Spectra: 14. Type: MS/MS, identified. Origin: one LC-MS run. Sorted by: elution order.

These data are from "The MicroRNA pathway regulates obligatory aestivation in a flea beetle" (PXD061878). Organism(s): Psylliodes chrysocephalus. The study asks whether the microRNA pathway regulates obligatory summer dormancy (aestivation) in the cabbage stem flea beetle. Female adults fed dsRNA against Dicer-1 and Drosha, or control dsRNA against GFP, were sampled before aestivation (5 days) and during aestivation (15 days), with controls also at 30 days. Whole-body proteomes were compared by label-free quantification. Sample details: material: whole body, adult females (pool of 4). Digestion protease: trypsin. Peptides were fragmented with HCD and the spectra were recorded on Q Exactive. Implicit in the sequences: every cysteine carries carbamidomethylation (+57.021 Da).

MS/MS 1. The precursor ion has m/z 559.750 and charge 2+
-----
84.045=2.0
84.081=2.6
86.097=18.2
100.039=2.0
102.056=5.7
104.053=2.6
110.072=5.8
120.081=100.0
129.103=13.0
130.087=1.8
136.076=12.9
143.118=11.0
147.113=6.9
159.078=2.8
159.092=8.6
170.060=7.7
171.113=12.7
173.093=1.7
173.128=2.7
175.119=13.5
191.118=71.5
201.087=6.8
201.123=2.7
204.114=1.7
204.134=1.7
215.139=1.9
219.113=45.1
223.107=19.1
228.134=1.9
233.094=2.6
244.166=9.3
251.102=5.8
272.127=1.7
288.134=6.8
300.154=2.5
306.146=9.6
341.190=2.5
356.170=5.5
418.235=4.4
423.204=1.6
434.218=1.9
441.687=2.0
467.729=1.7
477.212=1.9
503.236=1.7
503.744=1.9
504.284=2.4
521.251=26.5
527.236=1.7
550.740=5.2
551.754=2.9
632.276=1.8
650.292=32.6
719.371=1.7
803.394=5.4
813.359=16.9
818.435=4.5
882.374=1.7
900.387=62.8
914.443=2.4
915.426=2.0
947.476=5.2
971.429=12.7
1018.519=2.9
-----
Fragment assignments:
- 175.119: y(1) +R
- 434.218: y(3) +QM
- 521.251: y(4) +S
- 650.292: y(5) +E
- 813.359: y(6) +Y
- 900.387: y(7) +S
- 971.429: y(8) +A
- 219.113: b(2) +FA
- 306.146: b(3) +S
- 503.236: y(4)-H2O
- 632.276: y(5)-H2O
- 882.374: y(7)-H2O
- 441.687: y(7)-H2O++
- 477.212: y(8)-H2O++
- 288.134: b(3)-H2O
- 191.118: a(2)
- 550.740: precursor-H2O++
- 223.107: internal-SY-CO
- 233.094: internal-SY-H2O
- 251.102: internal-SY
- 84.045: immonium E-H2O
- 102.056: immonium E
- 104.053: immonium M
- 120.081: immonium F
- 136.076: immonium Y
Candidate sequences:
- FASYESQMR [99%]
Modified residues: none; Molecular formula: C48H71N13O16S

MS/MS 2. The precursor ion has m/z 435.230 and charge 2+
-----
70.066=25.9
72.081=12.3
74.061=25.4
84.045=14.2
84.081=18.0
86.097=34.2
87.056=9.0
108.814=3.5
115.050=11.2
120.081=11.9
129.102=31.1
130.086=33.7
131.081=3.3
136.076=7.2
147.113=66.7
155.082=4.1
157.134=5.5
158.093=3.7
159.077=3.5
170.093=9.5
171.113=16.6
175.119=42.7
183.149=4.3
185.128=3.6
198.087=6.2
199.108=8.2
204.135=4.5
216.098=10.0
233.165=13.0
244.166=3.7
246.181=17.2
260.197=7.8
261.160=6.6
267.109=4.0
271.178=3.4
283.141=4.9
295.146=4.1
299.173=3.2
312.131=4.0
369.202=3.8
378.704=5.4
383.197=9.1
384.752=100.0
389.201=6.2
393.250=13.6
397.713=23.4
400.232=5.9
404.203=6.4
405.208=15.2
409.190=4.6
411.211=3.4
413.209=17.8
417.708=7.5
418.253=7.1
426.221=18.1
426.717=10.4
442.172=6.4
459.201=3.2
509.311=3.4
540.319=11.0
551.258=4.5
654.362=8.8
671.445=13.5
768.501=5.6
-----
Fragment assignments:
- 147.113: y(1) +K
- 246.181: y(2) +V
- 393.250: y(3) +F
- 540.319: y(4) +F
- 654.362: y(5) +N
- 115.050: b(2) +GG
- 216.098: b(3) +T
- 129.102: y(1)-H2O
- 130.086: y(1)-NH3
- 369.202: y(6)-H2O++
- 397.713: y(7)-H2O++
- 198.087: b(3)-H2O
- 312.131: b(4)-H2O
- 459.201: b(5)-H2O
- 87.056: a(2)
- 426.221: precursor-H2O++
- 426.717: precursor-NH3++
- 409.190: internal-NFF
- 72.081: immonium V
- 74.061: immonium T
- 84.081: immonium K-NH3
- 120.081: immonium F
Candidate sequences:
- GGTNFFVK [99%]
Modified residues: none; Molecular formula: C41H60N10O11

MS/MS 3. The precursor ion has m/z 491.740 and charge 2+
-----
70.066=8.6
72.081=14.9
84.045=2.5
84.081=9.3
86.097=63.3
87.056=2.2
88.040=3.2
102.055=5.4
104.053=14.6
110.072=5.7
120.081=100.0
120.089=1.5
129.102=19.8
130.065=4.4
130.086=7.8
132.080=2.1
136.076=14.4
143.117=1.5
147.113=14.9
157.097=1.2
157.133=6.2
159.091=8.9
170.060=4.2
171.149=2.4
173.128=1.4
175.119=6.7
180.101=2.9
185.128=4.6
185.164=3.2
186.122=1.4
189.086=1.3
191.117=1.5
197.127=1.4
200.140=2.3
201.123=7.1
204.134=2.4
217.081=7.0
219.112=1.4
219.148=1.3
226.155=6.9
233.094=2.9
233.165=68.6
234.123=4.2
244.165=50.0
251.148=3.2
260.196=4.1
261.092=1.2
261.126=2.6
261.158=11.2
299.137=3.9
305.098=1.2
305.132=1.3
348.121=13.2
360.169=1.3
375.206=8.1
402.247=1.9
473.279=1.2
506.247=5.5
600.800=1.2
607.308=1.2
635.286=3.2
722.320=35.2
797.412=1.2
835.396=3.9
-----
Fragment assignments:
- 147.113: y(1) +K
- 244.165: y(2) +P
- 375.206: y(3) +M
- 506.247: y(4) +M
- 635.286: y(5) +E
- 722.320: y(6) +S
- 835.396: y(7) +L
- 261.158: b(2) +FL
- 129.102: y(1)-H2O
- 130.086: y(1)-NH3
- 226.155: y(2)-H2O
- 233.165: a(2)
- 173.128: internal-LS-CO
- 189.086: internal-SE-CO
- 201.123: internal-LS
- 217.081: internal-SE
- 233.094: internal-EM-CO
- 261.092: internal-EM
- 348.121: internal-SEM
- 70.066: immonium P
- 84.045: immonium E-H2O
- 84.081: immonium K-NH3
- 86.097: immonium L/I
- 102.055: immonium E
- 104.053: immonium M
- 120.081: immonium F
Candidate sequences:
- FLSEMMPK [99%]
Modified residues: none; Molecular formula: C44H71N9O12S2

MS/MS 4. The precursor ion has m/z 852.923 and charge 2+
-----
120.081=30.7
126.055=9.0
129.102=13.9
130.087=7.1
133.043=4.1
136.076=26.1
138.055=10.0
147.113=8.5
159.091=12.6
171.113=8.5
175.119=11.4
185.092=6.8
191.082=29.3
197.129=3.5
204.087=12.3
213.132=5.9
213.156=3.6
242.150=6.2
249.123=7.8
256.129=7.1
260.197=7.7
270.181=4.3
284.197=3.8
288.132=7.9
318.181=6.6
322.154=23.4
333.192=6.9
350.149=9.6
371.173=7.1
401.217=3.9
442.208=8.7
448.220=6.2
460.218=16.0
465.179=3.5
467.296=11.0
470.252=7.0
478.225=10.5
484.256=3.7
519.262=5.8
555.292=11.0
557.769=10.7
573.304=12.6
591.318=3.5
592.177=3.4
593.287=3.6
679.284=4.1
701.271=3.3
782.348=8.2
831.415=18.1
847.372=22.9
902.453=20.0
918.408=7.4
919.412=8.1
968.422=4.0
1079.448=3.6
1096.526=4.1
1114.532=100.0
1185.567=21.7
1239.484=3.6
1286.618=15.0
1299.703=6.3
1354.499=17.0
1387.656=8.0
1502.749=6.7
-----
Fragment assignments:
- 147.113: y(1) +K
- 333.192: y(2) +W
- 470.252: y(3) +H
- 831.415: y(6) +PYT
- 902.453: y(7) +A
- 1114.532: y(9) +PD
- 557.769: y(9)++
- 1185.567: y(10) +A
- 593.287: y(10)++
- 1286.618: y(11) +T
- 1387.656: y(12) +T
- 171.113: b(2) +IG
- 318.181: b(3) +F
- 591.318: b(6) +TTA
- 129.102: y(1)-H2O
- 130.087: y(1)-NH3
- 1096.526: y(9)-H2O
- 401.217: b(4)-H2O
- 573.304: b(6)-H2O
- 249.123: internal-FT
- 120.081: immonium F
- 136.076: immonium Y
- 159.091: immonium W
Candidate sequences:
- IGFTTAPDAPYTHWK [99%]
Modified residues: none; Molecular formula: C81H113N19O22

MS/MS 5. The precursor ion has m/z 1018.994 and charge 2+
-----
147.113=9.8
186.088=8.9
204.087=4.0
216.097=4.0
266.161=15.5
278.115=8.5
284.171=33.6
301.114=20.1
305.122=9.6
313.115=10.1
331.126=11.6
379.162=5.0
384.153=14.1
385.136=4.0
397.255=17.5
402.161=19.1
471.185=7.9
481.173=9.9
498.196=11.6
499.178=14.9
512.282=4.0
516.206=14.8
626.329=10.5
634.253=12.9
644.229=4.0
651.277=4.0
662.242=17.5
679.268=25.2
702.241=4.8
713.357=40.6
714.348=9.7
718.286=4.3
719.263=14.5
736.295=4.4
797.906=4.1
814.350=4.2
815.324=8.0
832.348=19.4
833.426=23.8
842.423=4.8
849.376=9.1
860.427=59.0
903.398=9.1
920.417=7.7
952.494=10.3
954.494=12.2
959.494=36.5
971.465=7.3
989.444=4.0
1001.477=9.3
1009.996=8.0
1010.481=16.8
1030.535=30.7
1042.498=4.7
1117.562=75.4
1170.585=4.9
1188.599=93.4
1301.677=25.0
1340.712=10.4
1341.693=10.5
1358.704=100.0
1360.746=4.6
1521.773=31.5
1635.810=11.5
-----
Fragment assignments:
- 147.113: y(1) +K
- 284.171: y(2) +H
- 397.255: y(3) +I
- 512.282: y(4) +D
- 626.329: y(5) +N
- 713.357: y(6) +S
- 860.427: y(7) +F
- 959.494: y(8) +V
- 1030.535: y(9) +A
- 1117.562: y(10) +S
- 1188.599: y(11) +A
- 1301.677: y(12) +L
- 1358.704: y(13) +G
- 1521.773: y(14) +Y
- 1635.810: y(15) +N
- 186.088: b(2) +AN
- 301.114: b(3) +D
- 402.161: b(4) +T
- 516.206: b(5) +N
- 679.268: b(6) +Y
- 736.295: b(7) +G
- 849.376: b(8) +L
- 920.417: b(9) +A
- 266.161: y(2)-H2O
- 842.423: y(7)-H2O
- 1170.585: y(11)-H2O
- 384.153: b(4)-H2O
- 385.136: b(4)-NH3
- 498.196: b(5)-H2O
- 499.178: b(5)-NH3
- 662.242: b(6)-NH3
- 718.286: b(7)-H2O
- 719.263: b(7)-NH3
- 832.348: b(8)-NH3
- 651.277: a(6)
- 1010.481: precursor-NH3++
- 216.097: internal-TN
- 278.115: internal-NY
- 313.115: internal-NDT-H2O
- 331.126: internal-NDT
- 379.162: internal-TNY
Candidate sequences:
- ANDTNYGLASAVFSNDIHK [90%]
Modified residues: none; Molecular formula: C88H133N25O31

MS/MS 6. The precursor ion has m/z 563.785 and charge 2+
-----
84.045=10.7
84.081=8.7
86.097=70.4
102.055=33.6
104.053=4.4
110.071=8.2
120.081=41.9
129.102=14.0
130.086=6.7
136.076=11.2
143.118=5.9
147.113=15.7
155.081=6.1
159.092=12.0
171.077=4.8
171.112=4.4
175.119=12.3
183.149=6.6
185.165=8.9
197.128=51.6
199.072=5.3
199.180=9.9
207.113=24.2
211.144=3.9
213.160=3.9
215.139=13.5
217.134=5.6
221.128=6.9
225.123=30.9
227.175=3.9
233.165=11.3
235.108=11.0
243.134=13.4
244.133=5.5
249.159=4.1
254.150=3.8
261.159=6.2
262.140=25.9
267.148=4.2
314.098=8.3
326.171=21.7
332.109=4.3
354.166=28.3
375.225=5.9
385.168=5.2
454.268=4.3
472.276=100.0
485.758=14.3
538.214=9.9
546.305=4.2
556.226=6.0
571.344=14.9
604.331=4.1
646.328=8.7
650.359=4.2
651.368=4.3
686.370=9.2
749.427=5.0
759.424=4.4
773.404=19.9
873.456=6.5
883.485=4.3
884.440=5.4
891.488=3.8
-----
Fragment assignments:
- 147.113: y(1) +K
- 262.140: y(2) +D
- 375.225: y(3) +L
- 472.276: y(4) +P
- 571.344: y(5) +V
- 686.370: y(6) +D
- 773.404: y(7) +S
- 225.123: b(2) +(pyro)-QL
- 354.166: b(3) +E
- 556.226: b(5) +SD
- 129.102: y(1)-H2O
- 130.086: y(1)-NH3
- 454.268: y(4)-H2O
- 884.440: y(8)-H2O
- 207.113: b(2)-H2O
- 538.214: b(5)-H2O
- 84.045: a(1)
- 197.128: a(2)
- 326.171: a(3)
- 183.149: internal-PL-CO
- 211.144: internal-PL
- 215.139: internal-LE-CO
- 243.134: internal-LE
- 314.098: internal-ESD-H2O
- 332.109: internal-ESD
- 84.081: immonium K-NH3
- 86.097: immonium L/I
- 102.055: immonium E
Candidate sequences:
- (pyro)-QLESDVPLDK [99%]
Modified residues: cyclisation to pyroglutamate on the N-terminus; Molecular formula: C49H79N11O19

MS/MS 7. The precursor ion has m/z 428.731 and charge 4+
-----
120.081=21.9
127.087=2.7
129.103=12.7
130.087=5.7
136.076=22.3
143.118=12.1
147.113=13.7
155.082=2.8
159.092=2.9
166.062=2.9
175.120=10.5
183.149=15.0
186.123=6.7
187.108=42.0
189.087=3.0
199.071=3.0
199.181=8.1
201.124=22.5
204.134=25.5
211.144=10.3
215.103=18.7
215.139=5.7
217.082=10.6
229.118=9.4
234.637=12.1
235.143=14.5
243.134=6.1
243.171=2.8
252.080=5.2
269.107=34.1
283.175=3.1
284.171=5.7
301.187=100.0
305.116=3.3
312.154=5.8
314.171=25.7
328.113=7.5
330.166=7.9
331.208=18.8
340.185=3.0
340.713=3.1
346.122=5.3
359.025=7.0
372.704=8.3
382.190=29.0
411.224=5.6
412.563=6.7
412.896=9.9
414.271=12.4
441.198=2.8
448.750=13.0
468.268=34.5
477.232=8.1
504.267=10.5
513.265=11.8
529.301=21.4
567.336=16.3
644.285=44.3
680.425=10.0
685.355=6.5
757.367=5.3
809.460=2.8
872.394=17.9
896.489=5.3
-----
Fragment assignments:
- 175.120: y(1) +R
- 331.208: y(3) +GV
- 468.268: y(4) +H
- 234.637: y(4)++
- 567.336: y(5) +V
- 284.171: y(5)++
- 680.425: y(6) +L
- 340.713: y(6)++
- 809.460: y(7) +E
- 896.489: y(8) +S
- 448.750: y(8)++
- 513.265: y(9)++ +E
- 412.563: y(11)+++ +PL
- 215.103: b(2) +DV
- 314.171: b(3) +V
- 477.232: b(4) +Y
- 504.267: y(9)-H2O++
- 187.108: a(2)
- 312.154: internal-LES-H2O
- 328.113: internal-ESE-H2O
- 330.166: internal-LES
- 340.185: internal-PLE
- 346.122: internal-ESE
- 136.076: immonium Y
- 412.896: y(11)+++ isotope
Candidate sequences:
- DVVYPLESELVHGVR [99%]
Modified residues: none; Molecular formula: C77H122N20O24

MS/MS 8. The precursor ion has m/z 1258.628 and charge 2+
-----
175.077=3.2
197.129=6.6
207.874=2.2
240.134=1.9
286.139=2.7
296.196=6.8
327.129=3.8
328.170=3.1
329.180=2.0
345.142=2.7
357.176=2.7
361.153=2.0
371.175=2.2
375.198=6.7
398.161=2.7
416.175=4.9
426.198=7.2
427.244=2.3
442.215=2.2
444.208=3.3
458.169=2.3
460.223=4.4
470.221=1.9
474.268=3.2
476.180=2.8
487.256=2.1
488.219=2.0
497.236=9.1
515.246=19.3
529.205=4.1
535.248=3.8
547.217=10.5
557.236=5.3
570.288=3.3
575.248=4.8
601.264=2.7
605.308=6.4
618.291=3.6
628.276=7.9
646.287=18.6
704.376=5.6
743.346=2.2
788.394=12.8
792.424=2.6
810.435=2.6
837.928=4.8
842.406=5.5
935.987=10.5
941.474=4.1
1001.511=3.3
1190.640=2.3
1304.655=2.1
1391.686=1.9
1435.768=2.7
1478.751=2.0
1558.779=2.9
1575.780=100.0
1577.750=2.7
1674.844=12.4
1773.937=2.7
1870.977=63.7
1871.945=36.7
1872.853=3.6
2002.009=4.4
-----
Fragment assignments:
- 375.198: y(3) +AER
- 474.268: y(4) +V
- 605.308: y(5) +M
- 704.376: y(6) +V
- 1304.655: y(12)
- 1391.686: y(13) +S
- 1575.780: y(15) +PS
- 788.394: y(15)++
- 1674.844: y(16) +V
- 837.928: y(16)++
- 1773.937: y(17) +V
- 1870.977: y(18) +P
- 935.987: y(18)++
- 2002.009: y(19) +M
- 1001.511: y(19)++
- 286.139: b(3) +VAD
- 357.176: b(4) +A
- 444.208: b(5) +S
- 515.246: b(6) +A
- 646.287: b(7) +M
- 743.346: b(8) +P
- 842.406: b(9) +V
- 941.474: b(10) +V
- 426.198: b(5)-H2O
- 497.236: b(6)-H2O
- 628.276: b(7)-H2O
- 329.180: a(4)
- 618.291: a(7)
- 197.129: internal-PV
- 296.196: internal-PVV
- 328.170: internal-MPV
- 345.142: internal-ADAS
- 361.153: internal-ASAM
Candidate sequences:
- VADASAMPVVPSSNTNSAIVMVAER [99%]
Modified residues: none; Molecular formula: C105H178N30O37S2

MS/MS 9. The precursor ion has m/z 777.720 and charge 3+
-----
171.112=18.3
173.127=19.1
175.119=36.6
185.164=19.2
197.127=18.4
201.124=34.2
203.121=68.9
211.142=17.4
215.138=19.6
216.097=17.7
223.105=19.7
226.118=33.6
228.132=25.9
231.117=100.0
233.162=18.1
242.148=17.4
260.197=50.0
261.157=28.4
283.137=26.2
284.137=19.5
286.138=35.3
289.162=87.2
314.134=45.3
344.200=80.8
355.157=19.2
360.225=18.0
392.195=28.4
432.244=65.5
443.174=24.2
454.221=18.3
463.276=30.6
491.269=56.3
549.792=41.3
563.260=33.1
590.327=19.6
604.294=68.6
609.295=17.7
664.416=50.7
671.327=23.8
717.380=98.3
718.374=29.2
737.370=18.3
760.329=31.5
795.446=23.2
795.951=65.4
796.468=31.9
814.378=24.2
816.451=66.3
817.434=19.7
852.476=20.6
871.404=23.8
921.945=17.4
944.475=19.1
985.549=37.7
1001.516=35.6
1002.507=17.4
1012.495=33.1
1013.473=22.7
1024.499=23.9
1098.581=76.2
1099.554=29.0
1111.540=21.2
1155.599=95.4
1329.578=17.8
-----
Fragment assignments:
- 260.197: y(2) +LK
- 604.294: y(5) +NDD
- 717.380: y(6) +L
- 816.451: y(7) +V
- 1001.516: y(9) +GQ
- 1098.581: y(10) +P
- 549.792: y(10)++
- 1155.599: y(11) +G
- 871.404: y(17)++
- 231.117: b(2) +VM
- 344.200: b(3) +L
- 491.269: b(4) +F
- 203.121: a(2)
- 463.276: a(4)
Candidate sequences:
- VMLFVGGPCSQGPGQVLNDDLK [99%]
Modified residues: only the fixed ones; Molecular formula: C101H163N27O32S2

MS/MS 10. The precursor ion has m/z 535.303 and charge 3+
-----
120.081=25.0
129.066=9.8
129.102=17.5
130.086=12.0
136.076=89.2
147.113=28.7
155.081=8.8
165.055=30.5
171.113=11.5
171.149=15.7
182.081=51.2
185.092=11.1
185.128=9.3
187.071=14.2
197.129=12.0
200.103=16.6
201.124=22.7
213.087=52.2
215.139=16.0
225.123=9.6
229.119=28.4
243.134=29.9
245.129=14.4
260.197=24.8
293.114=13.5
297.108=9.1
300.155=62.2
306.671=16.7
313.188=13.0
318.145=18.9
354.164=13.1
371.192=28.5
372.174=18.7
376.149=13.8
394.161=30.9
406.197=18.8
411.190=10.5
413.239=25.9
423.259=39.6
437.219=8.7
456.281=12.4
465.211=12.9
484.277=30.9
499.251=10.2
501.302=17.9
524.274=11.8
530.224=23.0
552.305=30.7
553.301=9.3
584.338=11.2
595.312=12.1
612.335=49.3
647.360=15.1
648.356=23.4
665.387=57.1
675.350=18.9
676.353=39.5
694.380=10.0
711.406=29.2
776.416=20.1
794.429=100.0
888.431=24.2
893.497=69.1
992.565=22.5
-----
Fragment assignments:
- 147.113: y(1) +K
- 260.197: y(2) +L
- 423.259: y(3) +Y
- 552.305: y(4) +E
- 665.387: y(5) +L
- 794.429: y(6) +E
- 893.497: y(7) +V
- 992.565: y(8) +V
- 171.113: b(2) +LG
- 300.155: b(3) +E
- 413.239: b(4) +L
- 484.277: b(5) +A
- 612.335: b(6) +Q
- 711.406: b(7) +V
- 129.102: y(1)-H2O
- 130.086: y(1)-NH3
- 648.356: y(5)-NH3
- 776.416: y(6)-H2O
- 595.312: b(6)-NH3
- 694.380: b(7)-NH3
- 456.281: a(5)
- 584.338: a(6)
- 185.128: internal-LA
- 187.071: internal-GE
- 200.103: internal-AQ
- 201.124: internal-VE-CO
- 215.139: internal-EL-CO
- 225.123: internal-EL-H2O
- 229.119: internal-VE
- 243.134: internal-EL
- 293.114: internal-EY
- 313.188: internal-LAQ
- 354.164: internal-ELE-H2O
- 371.192: internal-GELA
- 372.174: internal-ELE
- 406.197: internal-LEY
- 136.076: immonium Y
Candidate sequences:
- LGELAQVVELEYLK [99%]
Modified residues: none; Molecular formula: C74H122N16O23

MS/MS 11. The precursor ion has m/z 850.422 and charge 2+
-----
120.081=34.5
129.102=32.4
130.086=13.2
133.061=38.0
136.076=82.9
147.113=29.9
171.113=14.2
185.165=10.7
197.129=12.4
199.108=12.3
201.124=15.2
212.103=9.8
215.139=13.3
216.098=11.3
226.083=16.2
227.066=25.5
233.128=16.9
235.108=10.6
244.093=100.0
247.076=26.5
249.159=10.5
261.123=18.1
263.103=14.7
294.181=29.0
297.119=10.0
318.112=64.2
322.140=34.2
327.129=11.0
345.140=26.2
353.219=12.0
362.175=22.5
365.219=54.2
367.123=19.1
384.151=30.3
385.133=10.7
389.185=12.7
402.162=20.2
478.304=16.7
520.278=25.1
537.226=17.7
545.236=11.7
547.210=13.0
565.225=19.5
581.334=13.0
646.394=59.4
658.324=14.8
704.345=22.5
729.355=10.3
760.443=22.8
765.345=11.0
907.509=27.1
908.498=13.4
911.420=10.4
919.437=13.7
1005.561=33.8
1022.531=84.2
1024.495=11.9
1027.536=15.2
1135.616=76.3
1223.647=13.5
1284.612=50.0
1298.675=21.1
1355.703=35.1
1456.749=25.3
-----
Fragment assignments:
- 147.113: y(1) +K
- 294.181: y(2) +F
- 365.219: y(3) +A
- 478.304: y(4) +I
- 646.394: y(6) +PA
- 760.443: y(7) +N
- 907.509: y(8) +F
- 1022.531: y(9) +D
- 1135.616: y(10) +I
- 1298.675: y(11) +Y
- 1355.703: y(12) +G
- 1456.749: y(13) +T
- 244.093: b(2) +DQ
- 345.140: b(3) +T
- 402.162: b(4) +G
- 565.225: b(5) +Y
- 129.102: y(1)-H2O
- 130.086: y(1)-NH3
- 226.083: b(2)-H2O
- 227.066: b(2)-NH3
- 327.129: b(3)-H2O
- 384.151: b(4)-H2O
- 385.133: b(4)-NH3
- 547.210: b(5)-H2O
- 216.098: a(2)
- 212.103: internal-NP
- 235.108: internal-DF-CO
- 263.103: internal-DF
- 322.140: internal-TGY
- 353.219: internal-PAIA
- 120.081: immonium F
- 136.076: immonium Y
Candidate sequences:
- DQTGYIDFNPAIAFK [99%]
Modified residues: none; Molecular formula: C79H114N18O24
Another precursor seems to contribute: MDAVPYLFEDPEFK (2+), giving b(2) 247.076, b(3) 318.112, y(4) 520.278, y(7) 911.420, y(8) 1024.495, y(10) 1284.612

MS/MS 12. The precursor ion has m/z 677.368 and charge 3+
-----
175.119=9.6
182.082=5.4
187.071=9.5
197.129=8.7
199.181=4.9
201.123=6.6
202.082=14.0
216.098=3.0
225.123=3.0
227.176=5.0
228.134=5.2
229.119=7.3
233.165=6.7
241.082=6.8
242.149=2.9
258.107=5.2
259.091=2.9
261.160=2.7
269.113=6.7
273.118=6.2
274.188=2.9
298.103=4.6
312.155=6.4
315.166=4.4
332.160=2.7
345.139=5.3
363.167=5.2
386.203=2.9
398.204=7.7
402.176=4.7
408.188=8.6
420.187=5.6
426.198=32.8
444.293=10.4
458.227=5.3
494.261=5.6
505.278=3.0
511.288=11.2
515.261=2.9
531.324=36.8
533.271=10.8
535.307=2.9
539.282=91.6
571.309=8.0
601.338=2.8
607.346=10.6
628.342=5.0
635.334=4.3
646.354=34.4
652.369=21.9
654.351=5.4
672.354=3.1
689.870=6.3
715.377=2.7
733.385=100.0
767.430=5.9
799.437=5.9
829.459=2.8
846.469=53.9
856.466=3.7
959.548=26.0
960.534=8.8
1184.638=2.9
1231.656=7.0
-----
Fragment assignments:
- 175.119: y(1) +R
- 274.188: y(2) +V
- 444.293: y(4) +GL
- 531.324: y(5) +S
- 646.354: y(6) +D
- 733.385: y(7) +S
- 846.469: y(8) +L
- 959.548: y(9) +L
- 1231.656: y(12) +GSQ
- 689.870: y(13)++ +F
- 225.123: b(2) +(pyro)-QL
- 312.155: b(3) +S
- 426.198: b(4) +N
- 539.282: b(5) +L
- 652.369: b(6) +I
- 799.437: b(7) +F
- 856.466: b(8) +G
- 1184.638: b(11) +SQL
- 628.342: y(6)-H2O
- 315.166: y(6)-NH3++
- 715.377: y(7)-H2O
- 535.307: y(10)-H2O++
- 408.188: b(4)-H2O
- 635.334: b(6)-NH3
- 197.129: a(2)
- 398.204: a(4)
- 511.288: a(5)
- 199.181: internal-LI-CO
- 201.123: internal-LS
- 202.082: internal-SN
- 216.098: internal-SQ
- 227.176: internal-LI
- 228.134: internal-NL
- 233.165: internal-IF-CO
- 242.149: internal-QL
- 261.160: internal-IF
- 273.118: internal-GSQ
- 386.203: internal-GSQL
- 420.187: internal-FGSQ
Candidate sequences:
- (pyro)-QLSNLIFGSQLLSDSGLVR [99%]
Modified residues: cyclisation to pyroglutamate on the N-terminus; Molecular formula: C90H148N24O29

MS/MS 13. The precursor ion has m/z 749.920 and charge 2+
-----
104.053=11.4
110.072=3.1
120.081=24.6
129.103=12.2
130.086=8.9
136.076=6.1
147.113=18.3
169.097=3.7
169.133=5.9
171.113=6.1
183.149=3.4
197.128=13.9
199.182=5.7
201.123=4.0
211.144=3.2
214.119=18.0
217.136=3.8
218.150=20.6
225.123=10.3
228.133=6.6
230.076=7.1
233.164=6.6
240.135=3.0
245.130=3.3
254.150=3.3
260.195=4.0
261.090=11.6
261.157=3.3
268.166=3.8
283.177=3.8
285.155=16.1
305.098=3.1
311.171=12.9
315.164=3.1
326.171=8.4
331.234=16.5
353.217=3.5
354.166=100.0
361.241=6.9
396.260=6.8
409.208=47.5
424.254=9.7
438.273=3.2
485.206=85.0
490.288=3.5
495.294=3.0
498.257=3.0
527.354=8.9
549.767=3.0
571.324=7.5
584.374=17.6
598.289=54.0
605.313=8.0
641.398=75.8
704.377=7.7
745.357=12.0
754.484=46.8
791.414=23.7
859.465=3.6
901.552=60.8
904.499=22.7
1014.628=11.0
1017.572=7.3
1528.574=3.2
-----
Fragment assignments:
- 147.113: y(1) +K
- 218.150: y(2) +A
- 331.234: y(3) +L
- 527.354: y(5) +PV
- 584.374: y(6) +G
- 641.398: y(7) +G
- 754.484: y(8) +L
- 901.552: y(9) +F
- 1014.628: y(10) +L
- 225.123: b(2) +(pyro)-QL
- 354.166: b(3) +E
- 485.206: b(4) +M
- 598.289: b(5) +L
- 745.357: b(6) +F
- 129.103: y(1)-H2O
- 130.086: y(1)-NH3
- 201.123: y(2)-NH3
- 197.128: a(2)
- 326.171: a(3)
- 171.113: internal-LG
- 217.136: internal-ML-CO
- 228.133: internal-LGG
- 233.164: internal-LF-CO
- 245.130: internal-ML
- 254.150: internal-GPV
- 261.090: internal-EM
- 261.157: internal-LF
- 311.171: internal-GGPV
- 104.053: immonium M
- 120.081: immonium F
Candidate sequences:
- (pyro)-QLEMLFLGGPVLAK [99%]
Modified residues: cyclisation to pyroglutamate on the N-terminus; Molecular formula: C71H115N15O18S

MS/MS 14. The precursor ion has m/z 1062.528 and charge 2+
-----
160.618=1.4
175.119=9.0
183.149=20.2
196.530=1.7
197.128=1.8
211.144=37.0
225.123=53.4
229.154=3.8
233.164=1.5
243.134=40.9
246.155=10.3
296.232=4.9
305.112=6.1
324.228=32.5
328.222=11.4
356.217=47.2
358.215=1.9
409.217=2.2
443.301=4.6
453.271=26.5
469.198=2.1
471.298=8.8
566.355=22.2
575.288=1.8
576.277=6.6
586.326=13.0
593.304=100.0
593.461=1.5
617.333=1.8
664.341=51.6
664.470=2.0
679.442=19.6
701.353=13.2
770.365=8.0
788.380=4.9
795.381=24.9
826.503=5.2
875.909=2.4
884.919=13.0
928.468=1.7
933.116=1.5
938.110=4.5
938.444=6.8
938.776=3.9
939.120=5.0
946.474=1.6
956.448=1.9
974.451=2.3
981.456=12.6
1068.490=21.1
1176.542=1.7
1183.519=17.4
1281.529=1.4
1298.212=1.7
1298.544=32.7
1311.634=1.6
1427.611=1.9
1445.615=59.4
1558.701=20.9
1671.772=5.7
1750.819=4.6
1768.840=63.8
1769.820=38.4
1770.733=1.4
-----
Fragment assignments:
- 175.119: y(1) +R
- 246.155: y(2) +A
- 409.217: y(3) +Y
- 593.304: y(5) +PS
- 664.341: y(6) +A
- 795.381: y(7) +M
- 981.456: y(8) +W
- 1068.490: y(9) +S
- 1183.519: y(10) +D
- 1298.544: y(11) +D
- 1445.615: y(12) +F
- 1558.701: y(13) +L
- 1671.772: y(14) +L
- 1768.840: y(15) +P
- 884.919: y(15)++
- 243.134: b(2) +(ac)-SL
- 356.217: b(3) +L
- 453.271: b(4) +P
- 566.355: b(5) +L
- 679.442: b(6) +L
- 826.503: b(7) +F
- 575.288: y(5)-H2O
- 576.277: y(5)-NH3
- 1281.529: y(11)-NH3
- 1427.611: y(12)-H2O
- 1750.819: y(15)-H2O
- 875.909: y(15)-H2O++
- 225.123: b(2)-H2O
- 328.222: a(3)
- 183.149: internal-LP-CO
- 211.144: internal-LP
- 324.228: internal-LLP
- 471.298: internal-PLLF
- 586.326: internal-PLLFD
- 701.353: internal-PLLFDD
Candidate sequences:
- (ac)-SLLPLLFDDSWMAPSYAR [99%]
Modified residues: acetylation on the N-terminus; Molecular formula: C99H146N22O28S